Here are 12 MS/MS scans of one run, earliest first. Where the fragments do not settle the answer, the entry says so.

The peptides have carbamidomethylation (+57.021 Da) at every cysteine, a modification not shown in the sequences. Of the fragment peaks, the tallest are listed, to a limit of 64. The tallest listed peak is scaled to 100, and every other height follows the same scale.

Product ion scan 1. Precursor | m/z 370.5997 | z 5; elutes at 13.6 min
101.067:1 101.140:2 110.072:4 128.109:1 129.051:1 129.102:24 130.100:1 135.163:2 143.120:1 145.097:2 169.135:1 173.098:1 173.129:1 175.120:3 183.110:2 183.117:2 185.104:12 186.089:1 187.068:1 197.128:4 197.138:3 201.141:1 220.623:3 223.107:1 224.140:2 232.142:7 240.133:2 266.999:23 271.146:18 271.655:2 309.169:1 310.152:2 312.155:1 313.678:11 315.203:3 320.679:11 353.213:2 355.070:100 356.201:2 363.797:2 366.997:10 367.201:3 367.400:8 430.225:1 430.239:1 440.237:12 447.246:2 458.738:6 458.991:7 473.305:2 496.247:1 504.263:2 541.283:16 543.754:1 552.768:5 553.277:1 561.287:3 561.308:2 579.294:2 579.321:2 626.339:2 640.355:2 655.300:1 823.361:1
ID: QLKPEKGENNAVTAHGR [90%]
Molecular formula: C77H129N27O26
Explained intensity: 33%
Measured neutral mass: 1847.962 Da
Fragment ions: 175.120: y1; 232.142: y2; 185.104: y3 2+; 440.237: y4; 220.623: y4 2+; 541.283: y5; 271.146: y5 2+; 640.355: y6; 320.679: y6 2+; 356.201: y7 2+; 224.140: b2-H2O; 353.213: b3-NH3; 579.321: b5-NH3; 447.246: b8-NH3 2+; 504.263: b9-NH3 2+; 561.287: b10-NH3 2+; 366.997: precursor-H2O 5+; 367.201: precursor-NH3 5+; 310.152: internal-TAH; 655.300: internal-PEKGEN; 110.072: imm(H)

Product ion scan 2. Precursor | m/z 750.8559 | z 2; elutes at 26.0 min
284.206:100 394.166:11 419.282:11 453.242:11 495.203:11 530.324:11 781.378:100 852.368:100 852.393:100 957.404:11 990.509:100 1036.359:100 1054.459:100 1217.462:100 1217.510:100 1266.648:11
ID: LGIYSDAGTQTCSK [90%]
Molecular formula: C62H101N17O24S
Explained intensity: 52%
Measured neutral mass: 1499.697 Da
Fragment ions: 394.166: y3; 781.378: y7; 852.393: y8; 1054.459: y10; 1217.510: y11; 284.206: b3

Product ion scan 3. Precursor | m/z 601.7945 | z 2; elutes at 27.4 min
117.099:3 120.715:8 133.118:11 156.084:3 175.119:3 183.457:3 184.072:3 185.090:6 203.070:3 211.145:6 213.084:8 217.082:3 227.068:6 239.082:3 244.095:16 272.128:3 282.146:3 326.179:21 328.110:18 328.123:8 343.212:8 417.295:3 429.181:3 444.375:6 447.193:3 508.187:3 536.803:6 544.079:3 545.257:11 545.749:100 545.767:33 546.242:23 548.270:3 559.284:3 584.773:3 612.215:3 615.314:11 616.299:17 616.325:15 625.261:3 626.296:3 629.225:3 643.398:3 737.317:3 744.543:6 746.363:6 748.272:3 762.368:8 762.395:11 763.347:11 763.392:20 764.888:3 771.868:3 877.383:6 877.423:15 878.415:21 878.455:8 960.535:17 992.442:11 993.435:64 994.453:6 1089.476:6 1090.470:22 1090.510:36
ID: IPDDFGNTPAR [90%]
Molecular formula: C52H79N15O18
Explained intensity: 14%
Measured neutral mass: 1201.574 Da
Fragment ions: 175.119: y1; 343.212: y3; 615.314: y6; 762.395: y7; 877.423: y8; 992.442: y9; 545.257: y10 2+; 211.145: b2; 326.179: b3

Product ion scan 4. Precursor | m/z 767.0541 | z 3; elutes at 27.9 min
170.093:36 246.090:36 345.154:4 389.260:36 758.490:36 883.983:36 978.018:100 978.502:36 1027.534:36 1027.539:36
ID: NMVTAQGRDDPNQNTGIVIQK [60%]
Measured neutral mass: 2298.140 Da
Fragment ions: 758.490: y7; 978.018: y18 2+; 1027.534: y19 2+; 246.090: b2; 345.154: b3

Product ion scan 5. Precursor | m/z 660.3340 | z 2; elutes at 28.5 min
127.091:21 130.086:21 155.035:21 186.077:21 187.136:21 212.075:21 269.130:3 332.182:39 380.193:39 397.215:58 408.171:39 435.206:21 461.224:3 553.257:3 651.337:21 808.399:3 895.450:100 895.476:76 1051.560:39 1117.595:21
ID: GPNGVSFTVEQGK [90%]
Molecular formula: C57H90N16O20
Explained intensity: 49%
Measured neutral mass: 1318.653 Da
Fragment ions: 332.182: y3; 461.224: y4; 808.399: y7; 895.450: y8; 1051.560: y10; 269.130: b3; 130.086: y1-NH3; 408.171: b5-NH3; 127.091: a2; 651.337: precursor-H2O 2+

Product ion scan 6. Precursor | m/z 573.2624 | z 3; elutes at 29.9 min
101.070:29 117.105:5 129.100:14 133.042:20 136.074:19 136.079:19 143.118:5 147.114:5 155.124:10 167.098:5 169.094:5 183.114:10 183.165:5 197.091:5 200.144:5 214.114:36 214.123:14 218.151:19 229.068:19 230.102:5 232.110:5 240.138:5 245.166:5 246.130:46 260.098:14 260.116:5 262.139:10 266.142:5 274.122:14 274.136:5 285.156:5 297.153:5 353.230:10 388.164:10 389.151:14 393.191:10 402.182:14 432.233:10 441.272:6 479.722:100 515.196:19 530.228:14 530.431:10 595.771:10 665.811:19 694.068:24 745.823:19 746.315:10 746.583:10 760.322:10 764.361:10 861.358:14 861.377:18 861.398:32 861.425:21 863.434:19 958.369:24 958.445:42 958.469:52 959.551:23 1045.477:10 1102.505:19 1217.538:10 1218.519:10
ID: GAVCLDGSPPAYHMDK [99%]
Molecular formula: C73H112N20O24S2
Explained intensity: 43%
Measured neutral mass: 1716.765 Da
Fragment ions: 147.114: y1; 262.139: y2; 393.191: y3; 197.091: y3 2+; 530.228: y4; 764.361: y6; 861.398: y7; 958.445: y8; 479.722: y8 2+; 1045.477: y9; 1102.505: y10; 1217.538: y11; 665.811: y12 2+; 745.823: y13 2+; 388.164: b4; 760.322: b8; 129.100: y1-H2O; 746.315: y6-H2O; 101.070: a2; 200.144: a3; 389.151: internal-CLD; 133.042: imm(C(cam)); 136.074: imm(Y)

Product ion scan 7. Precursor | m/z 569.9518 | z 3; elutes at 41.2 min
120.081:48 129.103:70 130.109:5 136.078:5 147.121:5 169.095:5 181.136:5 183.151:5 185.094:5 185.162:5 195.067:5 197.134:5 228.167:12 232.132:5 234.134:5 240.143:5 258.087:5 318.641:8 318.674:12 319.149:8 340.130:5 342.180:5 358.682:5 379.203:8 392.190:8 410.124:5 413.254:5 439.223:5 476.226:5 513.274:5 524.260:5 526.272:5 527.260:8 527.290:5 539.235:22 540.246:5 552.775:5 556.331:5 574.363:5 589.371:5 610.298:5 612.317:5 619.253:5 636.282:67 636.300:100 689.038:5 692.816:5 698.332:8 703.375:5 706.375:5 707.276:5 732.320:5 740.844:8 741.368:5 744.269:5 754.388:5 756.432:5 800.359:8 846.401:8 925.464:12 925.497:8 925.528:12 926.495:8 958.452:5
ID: KVPPFGQGNFPCFGR [90%]
Molecular formula: C79H114N22O19S
Explained intensity: 41%
Measured neutral mass: 1706.834 Da
Fragment ions: 232.132: y2; 379.203: y3; 539.235: y4; 636.300: y5; 318.641: y5 2+; 392.190: y6 2+; 740.844: y13 2+; 228.167: b2; 754.388: b7; 925.497: b9; 619.253: y5-NH3; 732.320: y13-NH3 2+; 342.180: internal-PPF; 527.260: internal-PPFGQ; 120.081: imm(F); 540.246: y4 isotope; 926.495: b9 isotope

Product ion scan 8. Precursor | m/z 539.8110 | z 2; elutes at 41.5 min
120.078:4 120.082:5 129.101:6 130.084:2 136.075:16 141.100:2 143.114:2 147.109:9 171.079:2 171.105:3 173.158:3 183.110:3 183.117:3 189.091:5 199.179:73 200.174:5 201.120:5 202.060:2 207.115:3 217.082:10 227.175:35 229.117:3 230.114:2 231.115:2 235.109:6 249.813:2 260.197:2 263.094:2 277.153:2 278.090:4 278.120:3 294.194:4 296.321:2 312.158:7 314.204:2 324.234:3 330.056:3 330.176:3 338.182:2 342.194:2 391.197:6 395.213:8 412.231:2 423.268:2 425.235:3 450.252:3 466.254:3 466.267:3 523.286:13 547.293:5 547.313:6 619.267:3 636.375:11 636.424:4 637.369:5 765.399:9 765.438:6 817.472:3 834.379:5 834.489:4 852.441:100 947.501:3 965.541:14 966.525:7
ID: LLSELGATFK [99%]
Molecular formula: C50H83N11O15
Explained intensity: 66%
Protein: Glutaredoxin domain-containing protein (VitviT2T_022428, A0ABY9D9T0)
Measured neutral mass: 1077.607 Da
Fragment ions: 147.109: y1; 395.213: y3; 466.267: y4; 523.286: y5; 636.375: y6; 765.399: y7; 852.441: y8; 965.541: y9; 227.175: b2; 314.204: b3; 129.101: y1-H2O; 130.084: y1-NH3; 277.153: y2-NH3; 947.501: y9-H2O; 425.235: b4-H2O; 199.179: a2; 183.110: internal-LS-H2O; 201.120: internal-LS; 217.082: internal-SE; 230.114: internal-GAT; 120.082: imm(F); 637.369: y6 isotope

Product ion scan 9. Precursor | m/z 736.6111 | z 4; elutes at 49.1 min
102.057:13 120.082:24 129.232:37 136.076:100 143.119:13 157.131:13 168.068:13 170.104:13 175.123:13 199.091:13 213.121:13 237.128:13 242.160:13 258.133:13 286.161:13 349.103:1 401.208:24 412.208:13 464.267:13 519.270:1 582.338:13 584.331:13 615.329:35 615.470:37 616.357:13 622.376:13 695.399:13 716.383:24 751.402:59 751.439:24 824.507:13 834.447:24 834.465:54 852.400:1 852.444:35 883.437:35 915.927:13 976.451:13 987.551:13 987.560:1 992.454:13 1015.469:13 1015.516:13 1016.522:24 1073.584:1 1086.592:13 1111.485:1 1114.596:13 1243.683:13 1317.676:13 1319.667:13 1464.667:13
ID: RPTGPIETYVFAM(ox)FDEDNKTPELEK [90%]
Molecular formula: C131H199N31O44S
Explained intensity: 43%
Measured neutral mass: 2942.415 Da
Fragment ions: 615.329: y5; 716.383: y6; 1073.584: y9; 1464.667: y12; 622.376: b6; 751.402: b7; 852.444: b8; 1015.516: b9; 1114.596: b10; 852.400: b22 3+; 237.128: b2-NH3; 834.447: b8-H2O; 1243.683: b11-H2O; 1086.592: a10; 102.057: imm(E); 120.082: imm(F); 136.076: imm(Y)

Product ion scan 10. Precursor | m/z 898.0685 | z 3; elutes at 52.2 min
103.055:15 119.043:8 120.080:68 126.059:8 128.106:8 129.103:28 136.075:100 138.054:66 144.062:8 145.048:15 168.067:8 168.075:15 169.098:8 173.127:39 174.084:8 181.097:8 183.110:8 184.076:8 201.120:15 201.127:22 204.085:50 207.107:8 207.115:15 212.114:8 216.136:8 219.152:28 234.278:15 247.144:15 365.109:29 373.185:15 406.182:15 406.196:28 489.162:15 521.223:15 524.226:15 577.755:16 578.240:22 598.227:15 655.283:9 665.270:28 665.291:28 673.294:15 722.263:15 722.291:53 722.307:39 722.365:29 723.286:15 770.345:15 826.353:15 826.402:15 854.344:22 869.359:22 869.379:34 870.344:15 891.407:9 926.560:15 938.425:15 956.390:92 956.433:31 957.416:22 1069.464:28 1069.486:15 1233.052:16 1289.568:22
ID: VFSYCLPSSSSSTGYLSFGSGDGDSK [90%]
Molecular formula: C116H170N28O44S
Explained intensity: 41%
Measured neutral mass: 2691.184 Da
Fragment ions: 406.196: y4; 521.223: y5; 578.240: y6; 665.270: y7; 722.291: y8; 869.359: y9; 956.390: y10; 1069.486: y11; 1289.568: y13; 826.353: y17 2+; 247.144: b2; 770.345: b6; 129.103: y1-H2O; 216.136: y2-H2O; 219.152: a2; 120.080: imm(F); 136.075: imm(Y); 723.286: y8 isotope

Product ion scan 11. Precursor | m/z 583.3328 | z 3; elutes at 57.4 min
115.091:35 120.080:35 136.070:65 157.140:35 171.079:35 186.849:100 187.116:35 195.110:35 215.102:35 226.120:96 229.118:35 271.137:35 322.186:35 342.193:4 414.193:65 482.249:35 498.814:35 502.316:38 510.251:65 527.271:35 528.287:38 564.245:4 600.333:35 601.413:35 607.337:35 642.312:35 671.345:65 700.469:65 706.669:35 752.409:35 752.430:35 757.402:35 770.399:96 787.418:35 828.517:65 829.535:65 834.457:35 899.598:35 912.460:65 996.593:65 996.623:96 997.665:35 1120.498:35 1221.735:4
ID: IANDLPQPAQVVELLK [90%]
Molecular formula: C79H134N20O24
Explained intensity: 33%
Measured neutral mass: 1746.977 Da
Fragment ions: 502.316: y4; 601.413: y5; 700.469: y6; 828.517: y7; 899.598: y8; 996.623: y9; 498.814: y9 2+; 1221.735: y11; 414.193: b4; 527.271: b5; 752.409: b7; 510.251: b5-NH3; 607.337: b6-NH3; 157.140: a2

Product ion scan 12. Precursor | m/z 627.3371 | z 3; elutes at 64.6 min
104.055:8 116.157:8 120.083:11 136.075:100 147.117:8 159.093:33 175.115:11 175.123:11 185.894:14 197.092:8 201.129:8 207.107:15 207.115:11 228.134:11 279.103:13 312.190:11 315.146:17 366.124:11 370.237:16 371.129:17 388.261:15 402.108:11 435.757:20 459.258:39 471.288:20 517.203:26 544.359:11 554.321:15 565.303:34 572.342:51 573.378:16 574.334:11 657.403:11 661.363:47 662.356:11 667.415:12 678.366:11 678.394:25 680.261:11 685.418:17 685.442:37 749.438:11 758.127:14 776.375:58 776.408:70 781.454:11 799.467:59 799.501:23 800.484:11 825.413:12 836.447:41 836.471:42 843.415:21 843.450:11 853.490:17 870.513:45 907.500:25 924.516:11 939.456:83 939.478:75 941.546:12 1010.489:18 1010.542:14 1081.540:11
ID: TPLFIINAAYDSWQIK [98%]
Molecular formula: C90H134N20O24
Explained intensity: 53%
Measured neutral mass: 1878.989 Da
Fragment ions: 147.117: y1; 388.261: y3; 574.334: y4; 661.363: y5; 776.408: y6; 939.456: y7; 1010.489: y8; 1081.540: y9; 312.190: b3; 459.258: b4; 572.342: b5; 685.418: b6; 799.467: b7; 870.513: b8; 941.546: b9; 554.321: b5-H2O; 667.415: b6-H2O; 781.454: b7-H2O; 853.490: b8-NH3; 924.516: b9-NH3; 228.134: internal-IN; 315.146: internal-WQ; 366.124: internal-YDS; 517.203: internal-DSWQ; 120.083: imm(F); 136.075: imm(Y); 159.093: imm(W); 662.356: y5 isotope

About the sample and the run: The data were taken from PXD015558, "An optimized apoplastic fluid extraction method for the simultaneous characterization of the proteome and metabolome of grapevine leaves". The sample was taken from Vitis vinifera. Experimental condition: material: leaf apoplastic fluid; extract: apoplastic proteins, methanol/ammonium acetate precipitated, in-gel trypsin digest. The peptides result from digestion with trypsin. Instrument used: TripleTOF 6600.